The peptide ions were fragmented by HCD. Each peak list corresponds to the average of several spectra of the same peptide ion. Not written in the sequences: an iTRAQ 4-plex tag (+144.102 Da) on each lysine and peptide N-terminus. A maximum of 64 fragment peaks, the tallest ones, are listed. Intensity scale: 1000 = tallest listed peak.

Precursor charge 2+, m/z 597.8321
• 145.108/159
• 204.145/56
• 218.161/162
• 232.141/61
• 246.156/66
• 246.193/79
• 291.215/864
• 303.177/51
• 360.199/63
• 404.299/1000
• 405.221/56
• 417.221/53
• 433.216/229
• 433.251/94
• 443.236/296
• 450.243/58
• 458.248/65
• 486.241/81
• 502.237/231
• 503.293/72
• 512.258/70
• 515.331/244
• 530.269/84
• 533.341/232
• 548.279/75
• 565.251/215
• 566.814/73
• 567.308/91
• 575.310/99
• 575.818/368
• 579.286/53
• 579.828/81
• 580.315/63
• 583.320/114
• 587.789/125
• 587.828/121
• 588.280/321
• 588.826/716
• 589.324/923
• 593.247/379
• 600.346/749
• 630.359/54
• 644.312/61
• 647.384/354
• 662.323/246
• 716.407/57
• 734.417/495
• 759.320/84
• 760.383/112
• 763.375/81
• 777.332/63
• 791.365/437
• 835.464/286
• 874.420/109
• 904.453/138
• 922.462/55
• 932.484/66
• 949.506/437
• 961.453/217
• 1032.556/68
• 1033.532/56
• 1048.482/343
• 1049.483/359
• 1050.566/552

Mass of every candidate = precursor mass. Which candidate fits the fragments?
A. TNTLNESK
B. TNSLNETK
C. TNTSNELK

(C)
The b and y ions that match come to 7 for A, 6 for B and 13 for C.

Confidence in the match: 99%
Identified fragments: 145.108 (intact tag), 218.161 (a1), 246.156 (b1), 291.215 (y1), 360.199 (b2), 404.299 (y2), 433.251 (a3), 443.236 (b3-H2O), 515.331 (y3-H2O), 530.269 (b4-H2O), 533.341 (y3), 548.279 (b4), 588.826 (parent-H2O++), 589.324 (parent-NH3++), 630.359 (y4-NH3), 644.312 (b5-H2O), 647.384 (y4), 662.323 (b5), 716.407 (y5-H2O), 734.417 (y5), 763.375 (a6), 791.365 (b6), 835.464 (y6), 904.453 (b7), 932.484 (y7-NH3), 949.506 (y7)